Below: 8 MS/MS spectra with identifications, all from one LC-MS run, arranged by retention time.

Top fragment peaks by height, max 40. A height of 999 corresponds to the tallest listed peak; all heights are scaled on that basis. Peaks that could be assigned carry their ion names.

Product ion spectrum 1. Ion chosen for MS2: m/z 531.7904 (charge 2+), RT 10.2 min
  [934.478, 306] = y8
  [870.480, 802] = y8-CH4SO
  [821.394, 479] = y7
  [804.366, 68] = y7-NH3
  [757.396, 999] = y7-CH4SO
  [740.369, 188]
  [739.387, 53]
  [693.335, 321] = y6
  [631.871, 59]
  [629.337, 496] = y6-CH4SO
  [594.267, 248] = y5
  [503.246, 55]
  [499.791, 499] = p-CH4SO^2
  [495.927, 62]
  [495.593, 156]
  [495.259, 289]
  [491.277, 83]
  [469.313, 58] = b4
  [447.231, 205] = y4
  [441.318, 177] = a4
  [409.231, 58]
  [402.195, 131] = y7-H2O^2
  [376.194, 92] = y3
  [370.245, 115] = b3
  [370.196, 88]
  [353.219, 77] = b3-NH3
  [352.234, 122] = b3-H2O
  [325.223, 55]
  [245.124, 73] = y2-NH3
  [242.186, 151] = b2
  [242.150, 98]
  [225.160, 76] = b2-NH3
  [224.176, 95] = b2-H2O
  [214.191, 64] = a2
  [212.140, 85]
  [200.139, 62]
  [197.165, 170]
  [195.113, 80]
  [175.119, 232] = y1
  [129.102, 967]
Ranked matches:
1. KLQVM(+15.99)ANSR 99%
Modified residues: oxidation on M5 | Precursor mass error: +1.0 ppm | Intensity explained: 69% | Source protein: Lysine--tRNA ligase (KARS1, Q15046) | Organism: Homo sapiens | Precursor neutral mass: 1061.566 Da | Order not fixed by the main ion series: N7-S8

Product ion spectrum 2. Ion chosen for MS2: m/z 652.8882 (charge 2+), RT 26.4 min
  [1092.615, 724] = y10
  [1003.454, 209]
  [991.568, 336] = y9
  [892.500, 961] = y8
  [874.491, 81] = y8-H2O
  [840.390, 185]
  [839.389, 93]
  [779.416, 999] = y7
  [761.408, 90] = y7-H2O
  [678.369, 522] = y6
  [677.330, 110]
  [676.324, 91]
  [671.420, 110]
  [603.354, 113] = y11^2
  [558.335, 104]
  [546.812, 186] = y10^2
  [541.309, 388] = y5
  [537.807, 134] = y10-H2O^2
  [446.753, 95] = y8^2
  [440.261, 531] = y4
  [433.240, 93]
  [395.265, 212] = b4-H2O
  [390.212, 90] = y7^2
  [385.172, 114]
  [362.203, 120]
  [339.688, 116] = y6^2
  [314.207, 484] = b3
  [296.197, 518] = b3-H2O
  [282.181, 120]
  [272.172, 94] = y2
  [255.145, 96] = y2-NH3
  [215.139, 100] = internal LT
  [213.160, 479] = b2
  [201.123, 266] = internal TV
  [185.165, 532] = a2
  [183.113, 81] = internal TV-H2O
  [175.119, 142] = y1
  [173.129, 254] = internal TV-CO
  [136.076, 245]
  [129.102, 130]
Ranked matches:
1. VLTVLTHTPAPR 99%
Modified residues: none | Precursor mass error: +0.5 ppm | Intensity explained: 83% | Source protein: Tapasin (TAPBP, O15533) | Organism: Homo sapiens | Precursor neutral mass: 1303.762 Da | Order not fixed by the main ion series: P9-A10

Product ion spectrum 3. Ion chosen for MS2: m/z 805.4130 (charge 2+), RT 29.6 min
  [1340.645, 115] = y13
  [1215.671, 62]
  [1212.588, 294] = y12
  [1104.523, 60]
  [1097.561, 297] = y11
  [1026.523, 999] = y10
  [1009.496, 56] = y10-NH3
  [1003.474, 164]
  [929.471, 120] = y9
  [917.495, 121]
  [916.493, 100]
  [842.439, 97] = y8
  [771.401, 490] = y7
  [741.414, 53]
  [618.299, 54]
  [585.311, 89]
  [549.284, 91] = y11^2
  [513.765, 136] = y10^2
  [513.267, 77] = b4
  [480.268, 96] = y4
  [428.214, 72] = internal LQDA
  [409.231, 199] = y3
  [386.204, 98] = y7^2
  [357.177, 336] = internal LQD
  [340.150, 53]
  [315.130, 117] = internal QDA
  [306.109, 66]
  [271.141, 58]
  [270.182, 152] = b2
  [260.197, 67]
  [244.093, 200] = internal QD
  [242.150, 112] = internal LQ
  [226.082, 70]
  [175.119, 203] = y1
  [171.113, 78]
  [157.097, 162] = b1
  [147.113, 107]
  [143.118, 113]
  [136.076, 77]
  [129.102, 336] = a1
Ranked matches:
1. (+43.01)-ILQDAPSAPGHAPHR 99%
Modified residues: carbamylation on the N-terminus | Precursor mass error: -0.4 ppm | Intensity explained: 78% | Source protein: Serine/threonine-protein kinase D2 (PRKD2, Q9BZL6) | Organism: Homo sapiens | Precursor neutral mass: 1608.811 Da | Order not fixed by the main ion series: P9-H11, P13-H14

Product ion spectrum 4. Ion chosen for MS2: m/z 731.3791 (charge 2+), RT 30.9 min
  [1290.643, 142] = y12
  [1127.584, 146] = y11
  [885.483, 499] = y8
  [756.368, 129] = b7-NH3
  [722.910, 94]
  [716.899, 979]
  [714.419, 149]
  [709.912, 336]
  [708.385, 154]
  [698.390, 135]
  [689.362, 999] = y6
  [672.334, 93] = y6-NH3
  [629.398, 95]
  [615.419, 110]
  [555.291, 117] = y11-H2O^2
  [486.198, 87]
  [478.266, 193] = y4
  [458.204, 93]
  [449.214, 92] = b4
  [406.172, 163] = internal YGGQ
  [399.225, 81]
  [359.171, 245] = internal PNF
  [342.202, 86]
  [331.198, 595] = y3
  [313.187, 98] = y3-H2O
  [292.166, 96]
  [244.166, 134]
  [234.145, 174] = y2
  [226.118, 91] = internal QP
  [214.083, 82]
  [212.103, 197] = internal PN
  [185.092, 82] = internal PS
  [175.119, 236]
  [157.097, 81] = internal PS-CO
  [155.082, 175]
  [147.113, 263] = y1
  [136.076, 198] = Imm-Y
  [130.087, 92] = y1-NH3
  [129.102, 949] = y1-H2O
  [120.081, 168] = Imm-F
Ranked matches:
1. (+43.01)-KYGGQPVPNFPSK 99%
Modified residues: carbamylation on the N-terminus | Precursor mass error: +1.7 ppm | Intensity explained: 65% | Source protein: Filamin-A (FLNA, P21333) | Organism: Homo sapiens | Precursor neutral mass: 1460.744 Da | Order not fixed by the main ion series: P6-V7, P8-N9

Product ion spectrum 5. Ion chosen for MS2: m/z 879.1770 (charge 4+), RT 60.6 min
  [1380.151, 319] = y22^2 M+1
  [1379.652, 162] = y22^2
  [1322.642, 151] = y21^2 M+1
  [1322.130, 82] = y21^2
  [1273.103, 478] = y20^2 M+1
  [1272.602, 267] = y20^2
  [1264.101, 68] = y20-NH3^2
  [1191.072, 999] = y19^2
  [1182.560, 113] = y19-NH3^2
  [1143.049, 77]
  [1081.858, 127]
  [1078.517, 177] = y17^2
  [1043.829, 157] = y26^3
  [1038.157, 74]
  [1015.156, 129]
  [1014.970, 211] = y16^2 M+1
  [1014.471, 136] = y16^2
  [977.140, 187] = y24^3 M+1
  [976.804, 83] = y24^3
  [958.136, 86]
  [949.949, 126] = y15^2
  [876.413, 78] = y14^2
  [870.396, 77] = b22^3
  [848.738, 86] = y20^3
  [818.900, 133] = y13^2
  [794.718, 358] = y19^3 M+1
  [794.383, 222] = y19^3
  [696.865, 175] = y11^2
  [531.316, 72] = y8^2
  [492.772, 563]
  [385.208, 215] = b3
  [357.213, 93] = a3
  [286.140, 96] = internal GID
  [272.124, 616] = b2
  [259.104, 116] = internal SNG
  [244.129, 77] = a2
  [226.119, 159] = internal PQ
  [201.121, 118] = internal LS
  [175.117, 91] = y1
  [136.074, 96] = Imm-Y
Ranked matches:
1. (+43.01)-DLLSNGIDVYPQKEFDEDSEDRLVNEKFR 99%
Modified residues: carbamylation on the N-terminus | Precursor mass error: +2.7 ppm | Intensity explained: 86% | Source protein: Septin-9 (SEPTIN9, Q9UHD8) | Organism: Homo sapiens | Precursor neutral mass: 3512.679 Da | Order not fixed by the main ion series: D1-L2, S4-N5, G6-I7, P11-Q12, E17-D18, S19-D21, L23-F28

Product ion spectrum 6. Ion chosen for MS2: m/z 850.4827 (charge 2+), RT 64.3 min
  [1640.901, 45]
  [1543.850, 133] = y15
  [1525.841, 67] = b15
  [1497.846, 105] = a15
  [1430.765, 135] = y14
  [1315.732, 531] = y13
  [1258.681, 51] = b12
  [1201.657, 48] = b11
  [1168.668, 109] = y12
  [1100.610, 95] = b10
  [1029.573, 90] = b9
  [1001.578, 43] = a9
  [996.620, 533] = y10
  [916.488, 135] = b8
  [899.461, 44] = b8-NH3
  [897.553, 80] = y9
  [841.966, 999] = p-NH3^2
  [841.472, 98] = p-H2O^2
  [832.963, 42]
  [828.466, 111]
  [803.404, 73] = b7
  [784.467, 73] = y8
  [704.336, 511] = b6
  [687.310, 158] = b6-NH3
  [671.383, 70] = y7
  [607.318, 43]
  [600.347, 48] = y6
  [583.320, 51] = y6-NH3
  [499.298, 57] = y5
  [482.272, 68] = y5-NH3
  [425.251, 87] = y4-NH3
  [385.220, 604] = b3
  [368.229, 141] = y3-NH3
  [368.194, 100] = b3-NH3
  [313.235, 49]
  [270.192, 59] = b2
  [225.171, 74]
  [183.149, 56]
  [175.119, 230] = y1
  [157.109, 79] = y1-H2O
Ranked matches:
1. RLDFGDVLLATGGPLR 99%
Modified residues: none | Precursor mass error: +5.4 ppm | Intensity explained: 93% | Source protein: Perforin-1 (PRF1, P14222) | Organism: Homo sapiens | Precursor neutral mass: 1698.951 Da | Order not fixed by the main ion series: G5-D6, G13-L15

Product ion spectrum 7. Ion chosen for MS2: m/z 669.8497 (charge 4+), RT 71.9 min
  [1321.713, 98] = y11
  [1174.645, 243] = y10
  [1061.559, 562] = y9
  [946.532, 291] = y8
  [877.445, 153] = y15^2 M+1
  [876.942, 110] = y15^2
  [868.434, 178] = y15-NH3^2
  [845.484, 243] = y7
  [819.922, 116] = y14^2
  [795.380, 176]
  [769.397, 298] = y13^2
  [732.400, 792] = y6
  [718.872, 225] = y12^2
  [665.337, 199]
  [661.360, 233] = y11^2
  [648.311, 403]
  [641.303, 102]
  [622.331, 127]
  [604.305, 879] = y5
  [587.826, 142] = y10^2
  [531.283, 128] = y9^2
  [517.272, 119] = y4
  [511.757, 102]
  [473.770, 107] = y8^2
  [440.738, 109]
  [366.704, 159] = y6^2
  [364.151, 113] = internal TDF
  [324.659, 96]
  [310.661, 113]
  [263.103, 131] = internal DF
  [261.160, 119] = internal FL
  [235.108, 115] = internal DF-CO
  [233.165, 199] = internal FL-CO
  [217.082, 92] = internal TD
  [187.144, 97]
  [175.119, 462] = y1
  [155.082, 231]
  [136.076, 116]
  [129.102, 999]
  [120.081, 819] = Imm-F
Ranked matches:
1. (+42.01)-KLNEHFLNTTDFLDTIKSNLDR 99%
Modified residues: acetylation on the N-terminus | Precursor mass error: +5.3 ppm | Intensity explained: 71% | Source protein: Isocitrate dehydrogenase [NADP], mitochondrial (IDH2, P48735) | Organism: Homo sapiens | Precursor neutral mass: 2675.370 Da | Order not fixed by the main ion series: K1-L7, N19-D21

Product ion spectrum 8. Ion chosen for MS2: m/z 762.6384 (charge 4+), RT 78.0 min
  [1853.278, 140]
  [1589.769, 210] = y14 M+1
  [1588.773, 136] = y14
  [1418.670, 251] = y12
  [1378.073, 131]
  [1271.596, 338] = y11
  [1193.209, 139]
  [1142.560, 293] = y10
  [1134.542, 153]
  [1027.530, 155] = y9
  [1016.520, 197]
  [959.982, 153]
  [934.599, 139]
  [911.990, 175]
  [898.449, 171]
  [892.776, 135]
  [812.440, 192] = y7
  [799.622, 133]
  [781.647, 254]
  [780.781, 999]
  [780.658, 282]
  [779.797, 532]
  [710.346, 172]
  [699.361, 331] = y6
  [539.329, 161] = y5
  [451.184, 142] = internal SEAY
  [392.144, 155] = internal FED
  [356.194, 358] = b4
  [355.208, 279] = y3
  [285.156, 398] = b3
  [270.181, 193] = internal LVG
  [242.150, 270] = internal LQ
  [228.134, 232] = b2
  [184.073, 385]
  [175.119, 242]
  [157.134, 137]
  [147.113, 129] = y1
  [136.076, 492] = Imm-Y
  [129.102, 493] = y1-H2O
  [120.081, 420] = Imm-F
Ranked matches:
1. (+43.01)-AIGALQEASEAYLVGLFEDTNLC(+57.02)AIHAK 90%
Modified residues: carbamylation on the N-terminus and carbamidomethylation on C23 | Precursor mass error: +5.7 ppm | Intensity explained: 55% | Source protein: Histone H3.3 (H3-3A, P84243) | Organism: Homo sapiens | Precursor neutral mass: 3046.524 Da | Order not fixed by the main ion series: A1-I2, L5-V14, G15-L16, T20-N21, A24-I25, H26-A27

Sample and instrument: Taxon: Homo sapiens. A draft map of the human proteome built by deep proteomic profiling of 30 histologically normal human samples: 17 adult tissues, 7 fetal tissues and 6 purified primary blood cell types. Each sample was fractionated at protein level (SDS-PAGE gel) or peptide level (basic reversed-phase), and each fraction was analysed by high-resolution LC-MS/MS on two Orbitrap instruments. Conditions of this sample: clinical group: histologically normal; time: adult; material: natural killer cells; extract: basic reversed-phase peptide fractionation; method: basic reversed-phase fractionation, LTQ Orbitrap Elite; fraction: 14. Fragmentation | HCD.